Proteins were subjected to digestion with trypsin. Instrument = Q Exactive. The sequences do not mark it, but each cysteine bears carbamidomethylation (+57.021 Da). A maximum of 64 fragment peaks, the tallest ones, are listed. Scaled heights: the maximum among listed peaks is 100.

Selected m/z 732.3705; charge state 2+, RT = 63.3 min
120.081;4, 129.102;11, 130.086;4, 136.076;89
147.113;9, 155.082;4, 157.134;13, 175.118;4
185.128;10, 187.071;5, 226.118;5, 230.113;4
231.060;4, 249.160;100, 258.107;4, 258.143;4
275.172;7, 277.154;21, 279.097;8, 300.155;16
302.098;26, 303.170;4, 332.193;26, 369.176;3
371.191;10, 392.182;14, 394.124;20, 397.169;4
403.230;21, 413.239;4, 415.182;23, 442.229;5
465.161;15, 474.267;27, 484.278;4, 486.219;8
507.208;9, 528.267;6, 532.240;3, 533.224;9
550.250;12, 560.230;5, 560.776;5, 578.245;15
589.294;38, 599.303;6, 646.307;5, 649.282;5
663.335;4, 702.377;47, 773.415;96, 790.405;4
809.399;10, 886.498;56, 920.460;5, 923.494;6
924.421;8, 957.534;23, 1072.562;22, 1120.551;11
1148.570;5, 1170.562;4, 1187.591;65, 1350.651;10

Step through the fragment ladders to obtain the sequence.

The precursor ion at m/z 732.3705 carries charge 2+, so its neutral mass is 1462.726 Da.

Beginning at water plus a proton (19.018), read the y ions from the C-terminus:
y1 147.113: +128.095 = K
y2 275.172: +128.059 = Q
y3 332.193: +57.021 = G
y4 403.230: +71.037 = A
y5 474.267: +71.037 = A
y6 589.294: +115.027 = D
y7 702.377: +113.083 = L/I
y8 773.415: +71.038 = A
y9 886.498: +113.083 = L/I
y10 957.534: +71.036 = A
y11 1072.562: +115.028 = D
y12 1187.591: +115.029 = D
y13 1350.651: +163.060 = Y
MH+ - last y ion: 113.08 = L/I

b ions, from the N-terminus, starting at a proton (1.007):
b2 277.154: +276.147 = a gap, perhaps L/I + Y
b3 392.182: +115.028 = D
b4 507.208: +115.026 = D
b5 578.245: +71.037 = A

It matches LYDDALALDAAGQK, which is 1462.730 Da by calculation. The ladders do not distinguish L from I.

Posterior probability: 99%
Annotated peaks:
  147.113 y1
  275.172 y2
  332.193 y3
  403.230 y4
  474.267 y5
  589.294 y6
  702.377 y7
  773.415 y8
  886.498 y9
  957.534 y10
  1072.562 y11
  1187.591 y12
  1350.651 y13
  277.154 b2
  392.182 b3
  507.208 b4
  578.245 b5
  129.102 y1-H2O
  130.086 y1-NH3
  258.143 y2-NH3
  528.267 y11-NH3++
  1170.562 y12-NH3
  560.230 b5-H2O
  249.160 a2
  550.250 a5
  157.134 int AL-CO
  185.128 int AL
  187.071 int DA
  231.060 int DD
  258.107 int DAA
  279.097 int YD
  300.155 int DAL
  302.098 int DDA
  371.191 int DALA
  394.124 int YDD
  413.239 int LALD
  415.182 int DDAL
  465.161 int YDDA
  136.076 imm(Y)